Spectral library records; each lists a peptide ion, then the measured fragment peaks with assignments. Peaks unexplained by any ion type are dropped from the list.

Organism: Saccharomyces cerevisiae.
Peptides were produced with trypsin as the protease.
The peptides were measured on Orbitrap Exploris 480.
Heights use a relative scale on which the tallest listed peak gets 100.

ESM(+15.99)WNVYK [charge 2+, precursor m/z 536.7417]
102.055	24	a1
129.102	82	y1-H2O
130.086	56	y1-NH3
136.076	62	Y immonium
147.113	100	y1
159.092	11	W immonium
189.087	17	a2
301.131	25	internal-WN
310.177	100	y2
346.107	59	b3-H2O
409.245	30	y3
506.260	17	y4-NH3
523.289	35	y4
532.183	13	b4-H2O
692.339	11	y5-NH3
709.361	74	y5
745.296	12	b6-H2O
856.402	12	y6
Conf.: 99%

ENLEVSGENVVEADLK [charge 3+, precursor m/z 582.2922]
102.055	20	a1
129.102	15	y1-H2O
130.086	5	y1-NH3
145.061	3	internal-SG
147.113	15	y1
186.124	10	internal-NV-CO
187.072	9	internal-GE
201.123	9	internal-EV-CO
214.119	5	internal-NV
215.140	4	internal-LE-CO
226.082	12	b2-H2O
228.134	4	internal-NL
229.118	13	internal-EV
243.135	10	internal-LE
244.093	21	b2
260.197	31	y2
274.104	7	internal-SGE
298.103	5	internal-EAD-H2O
301.116	4	internal-GEN
316.114	10	internal-EAD
337.691	3	y6²⁺
339.166	16	b3-H2O
357.176	11	b3
375.223	10	y3
388.145	8	internal-SGEN
415.184	11	internal-VEAD
429.199	3	internal-EADL
446.261	19	y4
468.208	16	b4-H2O
469.197	6	b4-NH3
486.219	14	b4
528.269	4	y10-H2O²⁺
557.290	12	y5-H2O
567.276	6	b5-H2O
568.264	3	b5-NH3
575.303	57	y5
585.286	9	b5
654.310	5	b6-H2O
672.324	3	b6
674.372	100	y6
773.440	13	y7
887.485	12	y8
972.423	4	b9
1016.533	4	y9
1160.580	5	y11
Conf.: 99%